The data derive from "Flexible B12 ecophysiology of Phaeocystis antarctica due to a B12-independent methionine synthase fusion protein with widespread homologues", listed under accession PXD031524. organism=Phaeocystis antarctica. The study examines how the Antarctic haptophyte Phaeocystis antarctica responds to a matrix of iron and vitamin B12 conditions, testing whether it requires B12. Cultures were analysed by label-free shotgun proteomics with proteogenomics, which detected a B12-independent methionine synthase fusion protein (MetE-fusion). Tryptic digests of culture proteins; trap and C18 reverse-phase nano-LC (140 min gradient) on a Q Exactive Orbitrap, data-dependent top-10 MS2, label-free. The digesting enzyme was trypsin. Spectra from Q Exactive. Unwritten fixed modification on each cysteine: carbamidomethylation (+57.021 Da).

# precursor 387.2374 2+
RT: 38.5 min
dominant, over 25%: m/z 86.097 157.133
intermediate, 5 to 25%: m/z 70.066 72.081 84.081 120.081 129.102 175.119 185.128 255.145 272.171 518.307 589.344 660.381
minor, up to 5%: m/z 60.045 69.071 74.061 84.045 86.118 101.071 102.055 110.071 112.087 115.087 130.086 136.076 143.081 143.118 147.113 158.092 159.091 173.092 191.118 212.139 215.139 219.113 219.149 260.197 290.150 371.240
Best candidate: IAAFVPR, 99%
Mods: none
Chemical formula: C37H60N10O8
Monoisotopic mass: 772.4596 Da
Explained intensity: 83%
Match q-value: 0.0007
Source protein: Ribosomal protein S23 (PANT1444_LOCUS21077, A0A7S0I5F0)
Taxon: Phaeocystis antarctica
Fragment assignments: 175.119 -> y1 | 272.171 -> y2 | 371.240 -> y3 | 518.307 -> y4 | 589.344 -> y5 | 660.381 -> y6 | 185.128 -> b2 | 158.092 -> y1-NH3 | 255.145 -> y2-NH3 | 157.133 -> a2 | 115.087 -> int. AA-CO | 143.081 -> int. AA | 191.118 -> int. AF-CO | 219.113 -> int. AF | 290.150 -> int. AAF | 70.066 -> imm(P) | 72.081 -> imm(V) | 86.097 -> imm(L/I) | 112.087 -> imm(R-NH3) | 120.081 -> imm(F)